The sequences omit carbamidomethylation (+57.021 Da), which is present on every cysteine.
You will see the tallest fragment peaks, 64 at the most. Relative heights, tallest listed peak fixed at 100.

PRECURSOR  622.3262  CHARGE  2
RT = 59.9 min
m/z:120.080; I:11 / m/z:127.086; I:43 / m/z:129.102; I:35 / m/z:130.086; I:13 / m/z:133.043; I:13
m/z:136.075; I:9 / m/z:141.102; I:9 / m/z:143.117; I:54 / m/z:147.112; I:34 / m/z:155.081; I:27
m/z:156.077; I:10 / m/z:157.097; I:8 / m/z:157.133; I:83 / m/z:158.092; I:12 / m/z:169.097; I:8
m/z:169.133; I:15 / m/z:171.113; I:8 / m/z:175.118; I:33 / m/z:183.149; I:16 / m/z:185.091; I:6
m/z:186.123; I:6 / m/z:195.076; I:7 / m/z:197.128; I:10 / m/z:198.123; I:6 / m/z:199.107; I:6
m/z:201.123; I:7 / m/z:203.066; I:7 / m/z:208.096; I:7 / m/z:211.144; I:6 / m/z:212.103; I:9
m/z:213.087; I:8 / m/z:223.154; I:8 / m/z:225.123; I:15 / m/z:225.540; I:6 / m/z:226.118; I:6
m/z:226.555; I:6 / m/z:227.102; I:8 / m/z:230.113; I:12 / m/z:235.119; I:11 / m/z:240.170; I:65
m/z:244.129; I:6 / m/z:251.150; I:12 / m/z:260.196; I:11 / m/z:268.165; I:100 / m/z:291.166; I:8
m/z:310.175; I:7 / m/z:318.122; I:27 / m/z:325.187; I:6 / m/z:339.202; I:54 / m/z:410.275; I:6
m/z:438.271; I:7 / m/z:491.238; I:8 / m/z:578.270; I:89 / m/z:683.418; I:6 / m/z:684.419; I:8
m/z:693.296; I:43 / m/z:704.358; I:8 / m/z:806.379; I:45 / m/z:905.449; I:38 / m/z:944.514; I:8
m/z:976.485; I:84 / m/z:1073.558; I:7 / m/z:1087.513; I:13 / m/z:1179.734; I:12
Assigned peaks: 129.10 [internal GV-CO], 133.04 [C(cam) immonium], 143.12 [internal AV-CO], 157.10 [internal GV], 158.09 [y1-NH3], 171.11 [internal AV], 175.12 [y1], 203.07 [internal DS], 226.12 [internal SGV-H2O], 240.17 [a2], 244.13 [internal SGV], 268.17 [b2], 318.12 [y2-NH3], 339.20 [b3], 410.28 [a4], 438.27 [b4], 491.24 [y4], 578.27 [y5], 693.30 [y6], 806.38 [y7], 905.45 [y8], 976.49 [y9], 1087.51 [y10-NH3]
Putative peptide: [Delta:H(2)C(2)]-IQAVIDSGVCR, 0.90
Share of listed intensity explained: 60%
Cleavages seen: 7 of 10
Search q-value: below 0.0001
Residues whose order the peaks leave open: I1-Q2, G8-C10

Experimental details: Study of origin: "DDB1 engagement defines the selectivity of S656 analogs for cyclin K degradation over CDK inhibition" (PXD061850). The origin of the sample is Homo sapiens. The enzyme used for digestion was trypsin. Instrument = Q Exactive HF; fragmentation = HCD.